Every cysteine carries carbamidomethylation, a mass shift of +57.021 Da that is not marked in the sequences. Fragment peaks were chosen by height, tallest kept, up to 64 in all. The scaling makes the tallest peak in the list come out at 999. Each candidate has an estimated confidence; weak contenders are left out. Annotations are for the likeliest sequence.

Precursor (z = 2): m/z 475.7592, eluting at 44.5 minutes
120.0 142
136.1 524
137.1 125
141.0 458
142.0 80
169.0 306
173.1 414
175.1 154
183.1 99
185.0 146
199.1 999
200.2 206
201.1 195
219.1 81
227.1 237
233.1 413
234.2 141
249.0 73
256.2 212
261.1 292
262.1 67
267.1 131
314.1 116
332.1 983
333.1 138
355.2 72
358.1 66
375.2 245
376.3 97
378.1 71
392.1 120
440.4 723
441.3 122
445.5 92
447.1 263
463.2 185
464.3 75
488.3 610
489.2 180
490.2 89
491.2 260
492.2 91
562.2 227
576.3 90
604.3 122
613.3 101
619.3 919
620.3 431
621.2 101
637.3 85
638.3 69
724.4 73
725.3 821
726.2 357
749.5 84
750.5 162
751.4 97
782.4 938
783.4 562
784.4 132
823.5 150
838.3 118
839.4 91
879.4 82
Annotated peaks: 175.1 = y1 | 375.2 = y3 | 488.3 = y4 | 619.3 = y5 | 782.4 = y6 | 879.4 = y7 | 440.4 = y7^2+ | 169.0 = b2 | 332.1 = b3 | 463.2 = b4 | 576.3 = b5 | 358.1 = y3-NH3 | 314.1 = b3-H2O | 141.0 = a2 | 136.1 = Y immonium | 464.3 = b4 isotope | 489.2 = y4 isotope | 620.3 = y5 isotope | 783.4 = y6 isotope
Peptide call: APYMISLR (0.99)
Modified residues: none
Calculated mass: 949.5055 Da
Matched intensity: 48%
Bond coverage: 6 of 7
Protein match: Chromatin structure-remodeling complex subunit RSC9 (RSC9, Q03124)
Position in protein: 111-118

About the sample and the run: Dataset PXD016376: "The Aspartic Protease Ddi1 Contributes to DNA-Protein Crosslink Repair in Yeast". The sample comes from Saccharomyces cerevisiae. Sample details: material: chromatin fraction. Protein digestion was performed with trypsin. Spectra were acquired by HCD fragmentation; the instrument was Orbitrap Fusion. MS2 resolution: low (0.5 m/z tolerance).